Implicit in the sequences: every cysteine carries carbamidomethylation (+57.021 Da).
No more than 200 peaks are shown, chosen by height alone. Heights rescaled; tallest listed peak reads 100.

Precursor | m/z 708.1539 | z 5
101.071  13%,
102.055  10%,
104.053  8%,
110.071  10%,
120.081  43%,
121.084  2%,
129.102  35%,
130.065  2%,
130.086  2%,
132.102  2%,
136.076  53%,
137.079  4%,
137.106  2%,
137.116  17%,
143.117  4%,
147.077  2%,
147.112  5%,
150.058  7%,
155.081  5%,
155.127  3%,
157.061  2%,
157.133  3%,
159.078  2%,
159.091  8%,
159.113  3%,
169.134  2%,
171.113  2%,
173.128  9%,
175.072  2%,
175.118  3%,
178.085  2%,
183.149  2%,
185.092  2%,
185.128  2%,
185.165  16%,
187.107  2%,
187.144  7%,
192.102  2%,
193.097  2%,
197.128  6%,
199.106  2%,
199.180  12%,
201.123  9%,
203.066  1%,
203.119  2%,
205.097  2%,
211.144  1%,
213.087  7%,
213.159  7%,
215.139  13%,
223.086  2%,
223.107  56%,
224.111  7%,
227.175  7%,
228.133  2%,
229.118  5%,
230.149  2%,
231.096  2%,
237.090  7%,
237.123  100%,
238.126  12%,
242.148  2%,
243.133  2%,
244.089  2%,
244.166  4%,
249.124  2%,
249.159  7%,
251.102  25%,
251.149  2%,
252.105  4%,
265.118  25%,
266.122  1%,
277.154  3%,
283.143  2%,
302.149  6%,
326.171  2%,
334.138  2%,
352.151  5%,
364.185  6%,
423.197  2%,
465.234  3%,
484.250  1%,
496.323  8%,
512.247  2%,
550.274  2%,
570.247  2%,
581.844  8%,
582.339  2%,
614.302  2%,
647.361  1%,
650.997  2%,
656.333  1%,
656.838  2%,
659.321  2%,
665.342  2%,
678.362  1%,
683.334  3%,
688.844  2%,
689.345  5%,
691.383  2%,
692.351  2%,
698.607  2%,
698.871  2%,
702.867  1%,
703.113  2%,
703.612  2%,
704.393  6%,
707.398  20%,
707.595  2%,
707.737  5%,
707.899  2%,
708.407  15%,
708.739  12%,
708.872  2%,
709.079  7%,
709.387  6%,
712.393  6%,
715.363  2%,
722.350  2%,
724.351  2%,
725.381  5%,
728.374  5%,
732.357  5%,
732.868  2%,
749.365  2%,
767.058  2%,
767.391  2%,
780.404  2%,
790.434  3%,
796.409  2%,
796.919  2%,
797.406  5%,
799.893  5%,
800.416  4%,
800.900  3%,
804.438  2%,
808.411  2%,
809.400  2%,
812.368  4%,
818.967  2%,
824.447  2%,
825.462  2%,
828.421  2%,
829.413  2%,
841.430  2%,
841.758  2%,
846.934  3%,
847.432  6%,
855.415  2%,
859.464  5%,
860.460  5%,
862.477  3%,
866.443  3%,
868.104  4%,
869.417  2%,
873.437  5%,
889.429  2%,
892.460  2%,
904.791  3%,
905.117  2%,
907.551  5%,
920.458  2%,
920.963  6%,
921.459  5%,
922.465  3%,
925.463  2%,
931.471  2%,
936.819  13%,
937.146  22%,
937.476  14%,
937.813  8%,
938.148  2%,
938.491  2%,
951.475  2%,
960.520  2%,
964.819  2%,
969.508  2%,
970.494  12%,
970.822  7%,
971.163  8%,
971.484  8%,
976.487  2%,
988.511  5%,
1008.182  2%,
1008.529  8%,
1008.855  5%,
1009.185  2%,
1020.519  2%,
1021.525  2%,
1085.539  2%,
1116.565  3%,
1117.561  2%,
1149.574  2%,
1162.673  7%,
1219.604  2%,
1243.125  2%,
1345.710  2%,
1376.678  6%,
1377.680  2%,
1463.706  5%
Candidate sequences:
1) TYSYLTPDLWKETVFTKSPYQEFTDHLVK (prob. 90%)
Elemental formula: C167H242N36O49
Calculated monoisotopic mass: 3535.7551 Da
Intensity explained: 63%
Protein's organism: Homo sapiens
Precursor neutral mass: 3535.733 Da
Annotation: 101.071 (immonium Q) | 102.055 (immonium E) | 110.071 (immonium H) | 120.081 (immonium F) | 121.084 (immonium F iso1) | 129.102 (y1-H2O+) | 130.086 (y1-NH3+) | 136.076 (immonium Y) | 137.079 (immonium Y iso1) | 147.112 (y1+) | 159.091 (immonium W) | 171.113 (internal TP-CO) | 173.128 (internal TV-CO) | 185.092 (internal SP) | 185.165 (internal LV-CO) | 187.144 (internal LT-CO) | 197.128 (internal LT-H2O) | 199.106 (internal TP) | 201.123 (internal TV) | 213.087 (internal PD) | 213.159 (internal LV) | 215.139 (internal LT) | 223.107 (internal YS-CO) | 224.111 (internal YS-CO iso1) | 229.118 (internal DL) | 230.149 (internal TK) | 231.096 (internal ET) | 237.123 (a2+) | 238.126 (a2+ iso1) | 249.124 (internal FT) | 249.159 (internal YL-CO) | 251.102 (internal YS) | 251.149 (internal HL) | 252.105 (internal YS iso1) | 265.118 (b2+) | 266.122 (b2+ iso1) | 277.154 (internal YL) | 326.171 (internal PDL) | 334.138 (b3-H2O+) | 352.151 (b3+) | 364.185 (internal SYL) | 465.234 (internal SYLT) | 496.323 (y4+) | 512.247 (internal PDLW) | 550.274 (y9-NH3++) | 688.844 (y11++) | 712.393 (y6+) | 732.357 (y12++) | 749.365 (b12++) | 796.409 (y13++) | 799.893 (b13++) | 828.421 (y20+++) | 846.934 (y14++) | 859.464 (y7+) | 860.460 (y7+ iso1) | 920.458 (y15++) | 936.819 (y23+++) | 937.146 (y23+++ iso1) | 937.476 (y23+++ iso2) | 937.813 (y23+++ iso3) | 970.494 (y24+++) | 970.822 (y24+++ iso1) | 971.163 (y24+++ iso2) | 971.484 (y8-NH3+) | 988.511 (y8+) | 1008.182 (y25+++) | 1020.519 (y17++) | 1116.565 (y9+) | 1117.561 (y9+ iso1) | 1376.678 (y11+) | 1377.680 (y11+ iso1) | 1463.706 (y12+)

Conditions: The sample comes from Homo sapiens. The peptides result from digestion with trypsin. The data were collected using HCD fragmentation.